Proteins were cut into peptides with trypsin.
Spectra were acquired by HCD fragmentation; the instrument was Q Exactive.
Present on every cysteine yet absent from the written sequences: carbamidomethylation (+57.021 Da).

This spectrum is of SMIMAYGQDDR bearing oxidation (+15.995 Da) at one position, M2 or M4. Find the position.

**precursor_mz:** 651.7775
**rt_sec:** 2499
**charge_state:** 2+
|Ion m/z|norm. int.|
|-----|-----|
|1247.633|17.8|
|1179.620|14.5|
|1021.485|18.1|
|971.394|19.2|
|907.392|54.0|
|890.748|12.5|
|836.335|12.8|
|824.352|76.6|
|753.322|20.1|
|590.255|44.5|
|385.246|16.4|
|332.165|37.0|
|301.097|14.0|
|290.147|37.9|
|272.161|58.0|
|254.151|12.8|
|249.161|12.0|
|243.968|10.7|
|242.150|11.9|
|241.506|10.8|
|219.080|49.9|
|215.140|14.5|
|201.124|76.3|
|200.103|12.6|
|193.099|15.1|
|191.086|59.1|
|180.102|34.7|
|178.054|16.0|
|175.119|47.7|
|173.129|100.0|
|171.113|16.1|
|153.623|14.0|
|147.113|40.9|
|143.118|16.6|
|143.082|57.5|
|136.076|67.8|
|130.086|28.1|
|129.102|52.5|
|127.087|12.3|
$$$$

The modification sits at M4, so the peptide is SMIM(ox)AYGQDDR. b2+ at 219.080, b3+ at 332.165 and y8+ at 971.394 will fit M4 but will not fit M2.

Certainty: very strong
Fragment ions:
Imm-Y: 136.076
y1+: 175.119
a2+: 191.086
b2+: 219.080
y2+: 290.147
b3+: 332.165
y5+: 590.255
y6+: 753.322
y7+: 824.352
y8-CH4SO+: 907.392
y8+: 971.394